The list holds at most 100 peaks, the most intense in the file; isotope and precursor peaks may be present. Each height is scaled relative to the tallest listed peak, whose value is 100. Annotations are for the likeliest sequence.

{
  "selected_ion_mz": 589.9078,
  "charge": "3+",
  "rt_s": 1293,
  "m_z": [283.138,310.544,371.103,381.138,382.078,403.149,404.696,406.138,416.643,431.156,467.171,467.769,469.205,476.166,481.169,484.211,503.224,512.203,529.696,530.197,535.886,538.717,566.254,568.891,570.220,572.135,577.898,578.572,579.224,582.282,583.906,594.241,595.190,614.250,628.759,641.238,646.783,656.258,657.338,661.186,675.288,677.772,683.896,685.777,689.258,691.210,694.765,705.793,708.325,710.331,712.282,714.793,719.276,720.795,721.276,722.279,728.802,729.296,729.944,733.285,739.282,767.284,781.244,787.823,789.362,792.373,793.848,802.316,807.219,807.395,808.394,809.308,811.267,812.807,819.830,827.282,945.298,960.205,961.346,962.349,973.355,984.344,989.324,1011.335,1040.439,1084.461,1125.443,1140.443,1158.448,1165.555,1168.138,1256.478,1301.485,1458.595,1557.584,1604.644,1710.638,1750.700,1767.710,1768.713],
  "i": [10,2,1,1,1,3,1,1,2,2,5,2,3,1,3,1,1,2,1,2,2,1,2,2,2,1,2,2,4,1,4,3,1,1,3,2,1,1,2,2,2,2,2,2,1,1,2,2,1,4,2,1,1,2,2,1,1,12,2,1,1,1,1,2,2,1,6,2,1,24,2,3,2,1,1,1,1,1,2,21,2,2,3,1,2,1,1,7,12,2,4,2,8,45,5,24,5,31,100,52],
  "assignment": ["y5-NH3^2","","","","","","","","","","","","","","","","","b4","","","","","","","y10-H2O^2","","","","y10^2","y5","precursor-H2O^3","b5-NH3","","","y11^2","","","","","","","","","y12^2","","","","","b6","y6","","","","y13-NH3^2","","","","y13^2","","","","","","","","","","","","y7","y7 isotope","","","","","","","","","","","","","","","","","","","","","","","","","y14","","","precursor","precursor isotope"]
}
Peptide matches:
* YFSNVPAEPQNYSAK, carrying an iron(III) ion in place of three protons (+52.911 Da) at an undetermined site, probability 0.90
Protein match: mitochondrial processing peptidase (PDIGIT_LOCUS12868, A0A9W4UPE9)
Residues: 247-261
Organism: Periconia digitata
Measured neutral mass: 1766.702 Da

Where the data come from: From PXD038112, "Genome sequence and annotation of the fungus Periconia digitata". The biological material was derived from Periconia digitata. Experimental condition: strain: Y3 (CNCM I-4278); material: mycelium. The enzyme used for digestion was trypsin. The measurements were made on timsTOF Pro.